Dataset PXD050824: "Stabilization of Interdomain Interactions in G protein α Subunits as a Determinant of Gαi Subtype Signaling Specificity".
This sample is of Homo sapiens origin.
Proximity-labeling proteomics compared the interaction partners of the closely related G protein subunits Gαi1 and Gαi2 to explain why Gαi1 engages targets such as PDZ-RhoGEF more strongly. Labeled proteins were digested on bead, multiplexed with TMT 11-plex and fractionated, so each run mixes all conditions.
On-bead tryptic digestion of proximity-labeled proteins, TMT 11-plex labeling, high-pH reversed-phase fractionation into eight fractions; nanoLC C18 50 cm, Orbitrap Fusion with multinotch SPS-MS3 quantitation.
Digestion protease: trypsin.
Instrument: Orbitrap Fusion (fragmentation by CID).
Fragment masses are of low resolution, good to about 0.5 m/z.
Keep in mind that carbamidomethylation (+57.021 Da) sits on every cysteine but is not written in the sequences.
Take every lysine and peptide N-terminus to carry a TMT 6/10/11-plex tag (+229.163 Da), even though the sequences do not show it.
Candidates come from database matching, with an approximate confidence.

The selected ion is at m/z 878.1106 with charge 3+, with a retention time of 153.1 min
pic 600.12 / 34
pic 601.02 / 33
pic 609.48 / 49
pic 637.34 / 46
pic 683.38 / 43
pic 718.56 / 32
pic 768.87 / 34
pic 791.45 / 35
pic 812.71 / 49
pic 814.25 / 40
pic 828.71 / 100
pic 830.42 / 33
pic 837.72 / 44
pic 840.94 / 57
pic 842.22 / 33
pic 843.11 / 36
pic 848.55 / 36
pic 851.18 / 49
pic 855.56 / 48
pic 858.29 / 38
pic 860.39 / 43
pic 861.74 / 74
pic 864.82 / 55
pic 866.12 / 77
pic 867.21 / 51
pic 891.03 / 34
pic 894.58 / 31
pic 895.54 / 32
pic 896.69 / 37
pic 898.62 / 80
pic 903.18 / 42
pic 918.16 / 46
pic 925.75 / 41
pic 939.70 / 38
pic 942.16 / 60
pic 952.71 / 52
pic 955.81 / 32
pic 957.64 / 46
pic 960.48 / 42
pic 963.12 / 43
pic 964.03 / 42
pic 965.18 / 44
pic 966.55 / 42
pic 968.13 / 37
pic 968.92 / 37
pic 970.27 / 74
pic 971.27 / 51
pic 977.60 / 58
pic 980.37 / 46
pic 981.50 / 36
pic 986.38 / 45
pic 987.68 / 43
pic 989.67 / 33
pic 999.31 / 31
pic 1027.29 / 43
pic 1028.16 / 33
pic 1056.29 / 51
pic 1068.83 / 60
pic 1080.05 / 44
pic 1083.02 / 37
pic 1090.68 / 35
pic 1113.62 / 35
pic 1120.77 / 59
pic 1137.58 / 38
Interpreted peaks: 637.34 y5 | 894.58 y8 | 898.62 b14++ | 942.16 b15++ | 1056.29 b17++ | 1137.58 y10
Peptide matches:
1) STPVMIITEFM(ox)ENGSLDSFLR (prob. 0.50)
2) STPVM(ox)IITEFMENGSLDSFLR (prob. 0.40)
Localization is not certain.
Measured neutral mass: 2631.310 Da